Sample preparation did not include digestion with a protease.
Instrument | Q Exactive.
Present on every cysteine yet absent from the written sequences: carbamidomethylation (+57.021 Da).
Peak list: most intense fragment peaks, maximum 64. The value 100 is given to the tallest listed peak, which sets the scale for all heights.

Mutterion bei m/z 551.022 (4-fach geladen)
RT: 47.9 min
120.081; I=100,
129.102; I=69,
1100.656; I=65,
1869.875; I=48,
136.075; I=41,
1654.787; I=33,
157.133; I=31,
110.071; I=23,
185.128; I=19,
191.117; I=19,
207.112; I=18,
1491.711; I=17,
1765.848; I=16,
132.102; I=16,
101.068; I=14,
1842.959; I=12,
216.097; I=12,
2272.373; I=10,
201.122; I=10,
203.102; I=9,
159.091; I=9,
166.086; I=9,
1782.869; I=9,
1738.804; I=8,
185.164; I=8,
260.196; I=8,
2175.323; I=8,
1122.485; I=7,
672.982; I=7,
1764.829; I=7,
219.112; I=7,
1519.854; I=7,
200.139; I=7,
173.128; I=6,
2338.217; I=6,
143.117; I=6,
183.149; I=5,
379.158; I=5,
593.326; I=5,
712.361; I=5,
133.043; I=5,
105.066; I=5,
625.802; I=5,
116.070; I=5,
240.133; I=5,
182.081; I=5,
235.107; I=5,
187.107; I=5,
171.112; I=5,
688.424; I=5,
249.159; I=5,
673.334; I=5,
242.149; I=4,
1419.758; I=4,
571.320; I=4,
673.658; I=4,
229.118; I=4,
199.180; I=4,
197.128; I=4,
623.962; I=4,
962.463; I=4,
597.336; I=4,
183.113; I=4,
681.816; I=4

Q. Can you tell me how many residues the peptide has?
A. The peptide has 18 residues.

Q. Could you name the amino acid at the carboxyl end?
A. Leucine or isoleucine, i.e. L/I.

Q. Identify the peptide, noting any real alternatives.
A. IAFSQYLQKCSYDEHAKL, probability 0.99

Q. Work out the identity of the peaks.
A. H immonium (110.07) | F immonium (120.08) | y1 (132.10) | C(cam) immonium (133.04) | Y immonium (136.08) | a2 (157.13) | b2 (185.13) | internal-AF-CO (191.12) | internal-AK (200.14) | internal-FS-CO (207.11) | internal-SQ (216.10) | internal-AF (219.11) | internal-FS (235.11) | internal-LQ (242.15) | y2 (260.20) | internal-SQY (379.16) | y5 (597.34) | y15(3+) (623.96) | y16(3+) (672.98) | y6 (712.36) | y8 (962.46) | y9 (1122.49) | y12 (1491.71) | y13 (1654.79) | y14-H2O (1764.83) | y15 (1869.88)